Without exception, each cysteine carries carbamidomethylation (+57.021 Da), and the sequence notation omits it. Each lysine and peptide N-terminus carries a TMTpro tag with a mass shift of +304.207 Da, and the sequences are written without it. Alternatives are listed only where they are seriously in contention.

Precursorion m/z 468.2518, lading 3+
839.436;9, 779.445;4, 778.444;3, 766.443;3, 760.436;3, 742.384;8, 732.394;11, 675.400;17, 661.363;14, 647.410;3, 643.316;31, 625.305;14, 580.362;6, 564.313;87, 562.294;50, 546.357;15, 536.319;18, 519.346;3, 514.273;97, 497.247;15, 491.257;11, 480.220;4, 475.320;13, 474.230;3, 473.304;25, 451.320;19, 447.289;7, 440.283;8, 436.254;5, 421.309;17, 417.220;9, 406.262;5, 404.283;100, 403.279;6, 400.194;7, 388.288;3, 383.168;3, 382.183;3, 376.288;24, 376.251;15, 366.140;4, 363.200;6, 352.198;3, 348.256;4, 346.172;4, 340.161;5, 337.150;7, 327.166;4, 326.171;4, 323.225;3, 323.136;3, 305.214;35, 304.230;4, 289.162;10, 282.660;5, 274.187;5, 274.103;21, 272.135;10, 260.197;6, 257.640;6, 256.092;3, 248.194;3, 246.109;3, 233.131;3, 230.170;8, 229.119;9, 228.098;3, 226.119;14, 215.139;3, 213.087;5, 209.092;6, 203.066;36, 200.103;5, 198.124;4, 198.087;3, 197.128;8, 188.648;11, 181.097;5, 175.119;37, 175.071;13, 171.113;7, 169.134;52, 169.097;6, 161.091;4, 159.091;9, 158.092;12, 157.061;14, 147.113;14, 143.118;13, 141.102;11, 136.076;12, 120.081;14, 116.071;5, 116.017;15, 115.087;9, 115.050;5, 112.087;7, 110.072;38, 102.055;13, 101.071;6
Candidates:
1. VCPVEPQNR, probability 99%
Intensity explained: 45%
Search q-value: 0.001
Measured neutral mass: 1401.734 Da
Peptide ends: one end was not made by the enzyme
Residues whose order the peaks leave open: none
Marked peaks: [(101.071, "imm. Q"), (102.055, "imm. E"), (112.087, "imm. R-NH3"), (158.092, "y1-NH3"), (175.119, "y1"), (257.640, "y4^2"), (272.135, "y2-NH3"), (289.162, "y2"), (305.214, "intact tag"), (326.171, "internal-PVE"), (340.161, "internal-PQN"), (376.288, "a1"), (400.194, "y3-NH3"), (404.283, "b1"), (417.220, "y3"), (497.247, "y4-NH3"), (514.273, "y4"), (536.319, "a2"), (564.313, "b2"), (625.305, "y5-H2O"), (643.316, "y5"), (661.363, "b3"), (742.384, "y6"), (760.436, "b4"), (839.436, "y7")]

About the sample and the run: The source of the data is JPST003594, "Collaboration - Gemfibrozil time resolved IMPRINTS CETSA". Sample: Homo sapiens. Time-resolved IMPRINTS-CETSA (thermal shift proteomics) study of PC3 prostate cancer cells treated with 1 mM gemfibrozil, to find proteins whose thermal stability changes over time after treatment. DMSO control and four treatment times (30 min, 2 h, 6 h, 12 h) in three biological replicates were TMT16-multiplexed per heating temperature and fractionated before LC-MS. Conditions of this sample: strain: PC3; fraction: 5. Enzyme used for proteolysis: trypsin. The fragmentation method was HCD, and the measurements were made on Q Exactive.